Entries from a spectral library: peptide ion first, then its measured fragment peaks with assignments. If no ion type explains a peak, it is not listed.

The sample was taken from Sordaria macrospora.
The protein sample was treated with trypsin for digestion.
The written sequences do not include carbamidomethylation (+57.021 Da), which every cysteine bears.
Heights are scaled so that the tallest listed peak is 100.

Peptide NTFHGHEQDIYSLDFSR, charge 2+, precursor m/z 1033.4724
175.119 16 y1+
195.087 16 internal HG
216.098 15 b2+
409.219 100 y3+
472.231 20 a4+
500.224 41 b4+
524.244 22 y4+
557.246 29 b5+
666.310 15 a6+
694.304 23 b6+
724.361 31 y6+
823.347 34 b7+
852.393 24 y14++
887.425 41 y7+
951.406 14 b8+
1000.506 72 y8+
1066.430 37 b9+
1115.533 25 y9+
1179.505 11 b10+
1226.578 13 y10-NH3+
1243.587 23 y10+
1372.636 53 y11+
1509.703 22 y12+
1566.724 48 y13+
Confidence in the match: firm, 99%

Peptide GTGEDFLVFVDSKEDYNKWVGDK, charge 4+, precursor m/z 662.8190
187.071 17 internal GE
198.088 9 b3-H2O+
215.103 6 internal VD
219.149 17 internal VF-CO
235.107 13 internal DF-CO
245.077 8 internal ED
247.143 13 internal VF
261.160 7 internal FL
263.102 17 internal DF
302.097 19 internal GED
319.161 23 y3+
376.185 12 internal DFL
418.227 16 y4+
604.310 16 y5+
702.305 9 b7-H2O+
801.374 8 b8-H2O+
846.437 8 y7+
1009.498 8 y8+
1124.542 14 y9+
1253.581 21 y10+
1468.698 29 y12+
1583.720 35 y13+
1682.794 38 y14+
1829.864 100 y15+
1928.933 61 y16+
Confidence in the match: firm, 99%